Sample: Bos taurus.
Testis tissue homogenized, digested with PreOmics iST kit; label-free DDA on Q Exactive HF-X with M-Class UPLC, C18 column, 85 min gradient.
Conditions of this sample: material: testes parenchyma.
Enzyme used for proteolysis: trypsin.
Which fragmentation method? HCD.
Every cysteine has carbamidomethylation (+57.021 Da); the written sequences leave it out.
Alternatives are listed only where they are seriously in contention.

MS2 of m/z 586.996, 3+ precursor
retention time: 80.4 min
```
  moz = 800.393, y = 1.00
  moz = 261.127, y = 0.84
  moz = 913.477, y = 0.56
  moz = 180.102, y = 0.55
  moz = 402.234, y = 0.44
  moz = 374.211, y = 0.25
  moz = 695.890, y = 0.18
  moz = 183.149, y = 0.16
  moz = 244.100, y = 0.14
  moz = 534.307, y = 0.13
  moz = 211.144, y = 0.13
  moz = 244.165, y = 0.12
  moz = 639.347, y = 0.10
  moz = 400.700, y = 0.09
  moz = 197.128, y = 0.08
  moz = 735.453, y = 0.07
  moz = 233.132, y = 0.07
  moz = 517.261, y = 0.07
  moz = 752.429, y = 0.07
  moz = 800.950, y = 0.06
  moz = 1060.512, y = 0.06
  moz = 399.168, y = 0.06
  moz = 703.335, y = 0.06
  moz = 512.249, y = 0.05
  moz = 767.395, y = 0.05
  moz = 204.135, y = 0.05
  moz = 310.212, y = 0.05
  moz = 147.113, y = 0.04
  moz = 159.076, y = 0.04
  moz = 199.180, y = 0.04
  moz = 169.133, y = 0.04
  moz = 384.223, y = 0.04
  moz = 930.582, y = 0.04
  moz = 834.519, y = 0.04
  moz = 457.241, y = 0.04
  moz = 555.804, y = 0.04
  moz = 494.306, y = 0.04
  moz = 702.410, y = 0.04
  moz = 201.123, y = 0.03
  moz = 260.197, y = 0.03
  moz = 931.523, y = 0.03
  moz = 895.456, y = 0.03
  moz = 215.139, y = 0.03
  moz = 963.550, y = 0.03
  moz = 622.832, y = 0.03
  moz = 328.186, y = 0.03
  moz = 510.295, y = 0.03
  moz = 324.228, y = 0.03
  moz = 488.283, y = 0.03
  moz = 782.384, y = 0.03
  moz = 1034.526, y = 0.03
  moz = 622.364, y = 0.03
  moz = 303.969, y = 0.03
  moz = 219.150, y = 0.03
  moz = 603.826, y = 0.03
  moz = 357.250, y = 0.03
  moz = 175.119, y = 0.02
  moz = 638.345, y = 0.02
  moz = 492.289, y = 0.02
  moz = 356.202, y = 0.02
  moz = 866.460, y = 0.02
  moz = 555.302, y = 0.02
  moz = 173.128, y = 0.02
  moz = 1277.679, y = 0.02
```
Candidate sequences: {"SAPLIADQEVLQHLPK": "high"}
Mods: none | Formula: C79H131N21O24 | Calculated monoisotopic mass: 1757.9676 Da | Intensity explained: 16% | Protein: Neutral cholesterol ester hydrolase 1 (NCEH1, Q1JQE6) | Position in protein: 324-339 | Organism: Bos taurus | Order not fixed by the main ion series: S1-A2, D7-Q8
Peak identities: 147.113 -> y1; 159.076 -> b2; 244.165 -> y2; 357.250 -> y3; 494.306 -> y4; 534.307 -> y14^3+; 603.826 -> y10^2+; 622.364 -> y5; 639.347 -> y11^2+; 695.890 -> y12^2+; 735.453 -> y6; 752.429 -> y13^2+; 800.950 -> y14^2+; 834.519 -> y7; 963.550 -> y8; 1277.679 -> y11
Probably co-isolated: IM[+15.9949]LPWDPTGK (2+, m/z 587.30): 204.135 -> y2; 261.127 -> b2; 374.211 -> b3; 402.234 -> y4; 517.261 -> y5; 703.335 -> y6; 800.393 -> y7; 913.477 -> y8; 1060.512 -> y9